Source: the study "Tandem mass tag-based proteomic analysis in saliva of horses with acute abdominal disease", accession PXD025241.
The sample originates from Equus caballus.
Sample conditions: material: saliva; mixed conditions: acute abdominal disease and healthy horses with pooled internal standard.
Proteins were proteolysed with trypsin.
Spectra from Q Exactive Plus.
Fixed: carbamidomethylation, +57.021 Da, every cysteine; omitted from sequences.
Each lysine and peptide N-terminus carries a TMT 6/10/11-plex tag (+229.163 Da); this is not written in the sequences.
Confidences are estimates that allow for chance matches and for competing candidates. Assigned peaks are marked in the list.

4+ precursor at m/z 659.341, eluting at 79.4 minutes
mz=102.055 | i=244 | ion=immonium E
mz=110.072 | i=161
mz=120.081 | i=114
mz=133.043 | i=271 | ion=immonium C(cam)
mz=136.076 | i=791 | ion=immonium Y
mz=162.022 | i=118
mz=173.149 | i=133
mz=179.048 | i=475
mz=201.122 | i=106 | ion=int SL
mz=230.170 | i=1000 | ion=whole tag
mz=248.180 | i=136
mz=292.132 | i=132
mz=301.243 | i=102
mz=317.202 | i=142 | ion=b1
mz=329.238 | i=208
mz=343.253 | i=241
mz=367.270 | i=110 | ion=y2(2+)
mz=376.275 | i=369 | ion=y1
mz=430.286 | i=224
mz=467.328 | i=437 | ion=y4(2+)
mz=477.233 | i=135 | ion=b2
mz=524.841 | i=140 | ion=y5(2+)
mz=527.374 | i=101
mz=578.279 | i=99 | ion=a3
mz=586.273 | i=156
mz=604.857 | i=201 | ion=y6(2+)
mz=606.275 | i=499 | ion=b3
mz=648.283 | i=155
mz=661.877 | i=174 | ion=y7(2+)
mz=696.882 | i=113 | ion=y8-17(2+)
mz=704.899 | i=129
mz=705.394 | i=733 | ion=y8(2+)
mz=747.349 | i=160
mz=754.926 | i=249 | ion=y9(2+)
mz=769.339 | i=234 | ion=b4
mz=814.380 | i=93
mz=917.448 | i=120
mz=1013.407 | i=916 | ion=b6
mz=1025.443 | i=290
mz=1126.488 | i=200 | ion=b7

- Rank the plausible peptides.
  #1 SCEYEDLVSNCDSLKK (99%)